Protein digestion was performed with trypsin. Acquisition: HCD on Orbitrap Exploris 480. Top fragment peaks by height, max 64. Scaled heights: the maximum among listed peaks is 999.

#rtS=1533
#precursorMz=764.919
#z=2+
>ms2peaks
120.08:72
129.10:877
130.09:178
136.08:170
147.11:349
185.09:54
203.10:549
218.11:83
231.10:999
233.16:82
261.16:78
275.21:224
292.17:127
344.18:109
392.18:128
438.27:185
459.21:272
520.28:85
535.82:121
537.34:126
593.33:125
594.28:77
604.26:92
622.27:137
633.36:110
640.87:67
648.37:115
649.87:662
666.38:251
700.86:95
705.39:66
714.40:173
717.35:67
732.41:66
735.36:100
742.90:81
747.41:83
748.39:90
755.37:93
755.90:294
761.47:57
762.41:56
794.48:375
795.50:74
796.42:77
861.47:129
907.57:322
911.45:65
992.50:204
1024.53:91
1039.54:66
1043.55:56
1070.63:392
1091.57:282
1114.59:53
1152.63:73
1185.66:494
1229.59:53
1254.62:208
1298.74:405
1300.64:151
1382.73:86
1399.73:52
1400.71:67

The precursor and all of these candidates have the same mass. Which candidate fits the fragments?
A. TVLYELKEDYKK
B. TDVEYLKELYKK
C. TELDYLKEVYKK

Option C. Matches among the b and y ions: 7 for A, 7 for B and 23 for C.

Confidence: firm
Explained peaks: b2 = 231.10; y1-H2O = 129.10; y10^2+ = 649.87; a2 = 203.10; y9 = 1185.66; y10 = 1298.74; y8 = 1070.63; y6 = 794.48; y1 = 147.11; y7 = 907.57; b9 = 1091.57; b4 = 459.21; y5 = 666.38; y2 = 275.21; b10 = 1254.62; b8 = 992.50; y3 = 438.27; y1-NH3 = 130.09; y11^2+ = 714.40; Y immonium = 136.08; b5 = 622.27; int(LDY) = 392.18; int(YK) = 292.17; y4 = 537.34; y9^2+ = 593.33; y8^2+ = 535.82; y5-H2O = 648.37; b3 = 344.18; b6 = 735.36; b5-H2O = 604.26; b11 = 1382.73; int(DYLK) = 520.28; a5 = 594.28; b6-H2O = 717.35; y10-H2O^2+ = 640.87; y11-H2O^2+ = 705.39